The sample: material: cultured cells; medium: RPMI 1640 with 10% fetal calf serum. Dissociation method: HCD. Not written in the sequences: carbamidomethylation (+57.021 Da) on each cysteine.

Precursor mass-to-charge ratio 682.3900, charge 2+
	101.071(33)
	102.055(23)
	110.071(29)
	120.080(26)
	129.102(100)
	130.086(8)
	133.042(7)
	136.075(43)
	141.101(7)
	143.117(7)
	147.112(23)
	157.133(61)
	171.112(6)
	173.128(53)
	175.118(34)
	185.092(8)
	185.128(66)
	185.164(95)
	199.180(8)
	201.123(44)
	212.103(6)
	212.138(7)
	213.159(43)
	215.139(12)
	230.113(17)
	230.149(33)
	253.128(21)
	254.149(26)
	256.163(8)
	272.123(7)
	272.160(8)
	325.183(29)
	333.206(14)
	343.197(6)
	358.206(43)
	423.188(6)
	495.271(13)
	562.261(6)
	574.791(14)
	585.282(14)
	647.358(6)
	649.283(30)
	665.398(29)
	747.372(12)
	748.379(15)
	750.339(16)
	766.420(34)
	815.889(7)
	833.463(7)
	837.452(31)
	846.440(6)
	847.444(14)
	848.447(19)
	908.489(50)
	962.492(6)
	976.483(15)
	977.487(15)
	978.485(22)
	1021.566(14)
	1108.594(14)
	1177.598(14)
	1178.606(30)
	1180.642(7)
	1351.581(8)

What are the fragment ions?
- 147.112: y1
- 358.206: y4
- 495.271: y5
- 766.420: y8
- 837.452: y9
- 908.489: y10
- 1021.566: y11
- 1108.594: y12
- 185.128: b2
- 256.163: b3
- 343.197: b4
- 129.102: y1-H2O
- 130.086: y1-NH3
- 325.183: b4-H2O
- 157.133: a2
- 212.103: internal-PGG
- 230.113: internal-ATG
- 254.149: internal-IAS-H2O
- 272.160: internal-IAS
- 110.071: imm. H

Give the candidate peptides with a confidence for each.
AIASLAATGLHPGGK
Conf.: 99%